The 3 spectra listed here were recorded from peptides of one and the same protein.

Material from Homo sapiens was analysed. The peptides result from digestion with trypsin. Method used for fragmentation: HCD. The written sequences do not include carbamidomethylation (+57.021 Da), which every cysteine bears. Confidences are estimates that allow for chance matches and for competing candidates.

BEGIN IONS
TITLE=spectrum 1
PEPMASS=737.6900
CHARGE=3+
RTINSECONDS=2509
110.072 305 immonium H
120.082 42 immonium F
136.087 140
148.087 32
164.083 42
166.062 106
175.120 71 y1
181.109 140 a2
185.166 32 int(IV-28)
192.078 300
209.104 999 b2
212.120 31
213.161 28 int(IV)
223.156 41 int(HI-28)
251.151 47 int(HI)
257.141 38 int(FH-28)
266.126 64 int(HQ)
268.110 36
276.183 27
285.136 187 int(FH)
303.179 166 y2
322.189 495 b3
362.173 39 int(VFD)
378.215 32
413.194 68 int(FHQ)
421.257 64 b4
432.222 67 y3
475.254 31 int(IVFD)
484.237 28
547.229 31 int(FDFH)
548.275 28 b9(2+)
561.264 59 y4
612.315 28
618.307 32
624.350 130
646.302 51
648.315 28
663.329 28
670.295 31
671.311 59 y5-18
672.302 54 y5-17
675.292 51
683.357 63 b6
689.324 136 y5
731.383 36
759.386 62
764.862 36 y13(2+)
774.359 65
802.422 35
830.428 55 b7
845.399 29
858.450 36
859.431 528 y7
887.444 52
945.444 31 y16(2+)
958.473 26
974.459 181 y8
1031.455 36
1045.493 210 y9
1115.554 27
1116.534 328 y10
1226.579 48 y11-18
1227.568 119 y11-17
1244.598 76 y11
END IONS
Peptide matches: {"AHIVFDFHQAADGIQEQ[+0.9840]QR": "good, 90%", "AHIVFDFHQAADGIQEQQ[+0.9840]R": "speculative, 10%"}
The site of the modification is ambiguous.

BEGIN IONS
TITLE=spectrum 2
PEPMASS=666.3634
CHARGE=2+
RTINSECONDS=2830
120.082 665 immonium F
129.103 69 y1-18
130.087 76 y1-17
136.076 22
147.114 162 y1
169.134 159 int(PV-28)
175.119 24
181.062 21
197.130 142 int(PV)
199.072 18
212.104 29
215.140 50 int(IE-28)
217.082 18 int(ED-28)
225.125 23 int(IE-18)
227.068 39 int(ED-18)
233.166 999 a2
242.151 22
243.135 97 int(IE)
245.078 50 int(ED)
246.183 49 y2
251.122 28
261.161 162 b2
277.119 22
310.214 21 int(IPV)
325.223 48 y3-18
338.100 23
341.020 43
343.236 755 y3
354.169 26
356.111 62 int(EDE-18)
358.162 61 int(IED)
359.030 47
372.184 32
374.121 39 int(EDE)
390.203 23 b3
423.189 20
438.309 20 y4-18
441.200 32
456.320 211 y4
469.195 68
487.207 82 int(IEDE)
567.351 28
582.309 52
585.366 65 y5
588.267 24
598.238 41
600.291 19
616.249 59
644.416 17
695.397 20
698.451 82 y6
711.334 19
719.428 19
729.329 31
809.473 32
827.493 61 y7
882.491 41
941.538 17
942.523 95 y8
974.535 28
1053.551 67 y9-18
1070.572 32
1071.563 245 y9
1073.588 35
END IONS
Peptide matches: {"FIEDELQ[+0.9840]IPVK": "firm, 99%"}

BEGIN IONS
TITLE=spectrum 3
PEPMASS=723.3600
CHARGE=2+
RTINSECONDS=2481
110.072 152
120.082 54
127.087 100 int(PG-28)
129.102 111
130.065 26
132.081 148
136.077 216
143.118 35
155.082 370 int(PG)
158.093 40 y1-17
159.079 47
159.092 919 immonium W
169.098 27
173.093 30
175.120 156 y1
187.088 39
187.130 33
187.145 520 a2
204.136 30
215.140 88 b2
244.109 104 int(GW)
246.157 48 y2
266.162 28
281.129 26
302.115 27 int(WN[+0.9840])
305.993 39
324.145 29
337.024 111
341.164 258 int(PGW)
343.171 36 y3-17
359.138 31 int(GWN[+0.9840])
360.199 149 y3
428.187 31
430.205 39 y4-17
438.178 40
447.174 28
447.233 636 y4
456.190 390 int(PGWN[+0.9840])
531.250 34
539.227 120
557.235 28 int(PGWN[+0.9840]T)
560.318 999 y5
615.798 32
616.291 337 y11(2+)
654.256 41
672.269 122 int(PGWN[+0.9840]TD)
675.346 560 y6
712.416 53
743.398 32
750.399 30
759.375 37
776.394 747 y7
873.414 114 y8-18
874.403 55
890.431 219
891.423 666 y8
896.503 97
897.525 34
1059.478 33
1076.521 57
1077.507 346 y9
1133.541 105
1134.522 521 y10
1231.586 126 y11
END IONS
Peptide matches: {"TLPGWN[+0.9840]TDISNAR": "firm, 99%"}

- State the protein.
  Adenylosuccinate synthetase isozyme 2 (ADSS2, P30520).

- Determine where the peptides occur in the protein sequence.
  AHIVFDFHQAADGIQEQQR (133-151), TLPGWNTDISNAR (404-416), FIEDELQIPVK (431-441).

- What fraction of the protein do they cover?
  They cover 9% of the protein, 43 of its 456 residues.